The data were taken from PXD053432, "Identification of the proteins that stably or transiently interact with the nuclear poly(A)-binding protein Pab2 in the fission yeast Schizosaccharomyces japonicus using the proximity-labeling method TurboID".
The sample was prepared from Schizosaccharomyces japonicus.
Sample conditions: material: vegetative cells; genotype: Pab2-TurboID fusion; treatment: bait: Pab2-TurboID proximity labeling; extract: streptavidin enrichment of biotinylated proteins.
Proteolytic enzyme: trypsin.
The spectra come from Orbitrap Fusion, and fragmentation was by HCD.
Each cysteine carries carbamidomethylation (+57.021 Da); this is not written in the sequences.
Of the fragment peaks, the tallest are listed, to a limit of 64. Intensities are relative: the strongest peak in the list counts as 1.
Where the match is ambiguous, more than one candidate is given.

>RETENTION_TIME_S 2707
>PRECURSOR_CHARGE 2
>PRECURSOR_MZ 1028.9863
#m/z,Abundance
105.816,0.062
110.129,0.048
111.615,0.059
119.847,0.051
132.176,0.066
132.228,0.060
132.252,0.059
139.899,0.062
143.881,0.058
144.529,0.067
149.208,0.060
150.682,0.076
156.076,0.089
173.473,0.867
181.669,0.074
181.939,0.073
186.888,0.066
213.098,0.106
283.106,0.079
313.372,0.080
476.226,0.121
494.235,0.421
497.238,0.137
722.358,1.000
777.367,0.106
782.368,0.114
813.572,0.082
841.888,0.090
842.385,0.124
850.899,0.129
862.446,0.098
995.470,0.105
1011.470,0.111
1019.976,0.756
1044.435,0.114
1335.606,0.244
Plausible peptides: {"EAGVHPGEWVCIPGAGGGLGH": "probable"}
Modifications: only the fixed ones
Theoretical neutral mass: 2055.9585 Da
Intensity explained: 56%
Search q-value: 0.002
Protein match: alcohol dehydrogenase (SJAG_01414, B6K422)
Position in protein: 167-187
Species: Schizosaccharomyces japonicus
Measured neutral mass: 2055.958 Da
Order taken from the database: E1-V4, P6-V10, C11-I12, P13-L19
Fragment ions: 722.358: y9; 1019.976: precursor-H2O++; 494.235: b5; 1335.606: b12; 850.899: y17++; 842.385: y17-H2O++ isotope; 476.226: b5-H2O; 782.368: y16++; 213.098: y2; 995.470: y11; 841.888: y17-H2O++; 156.076: y1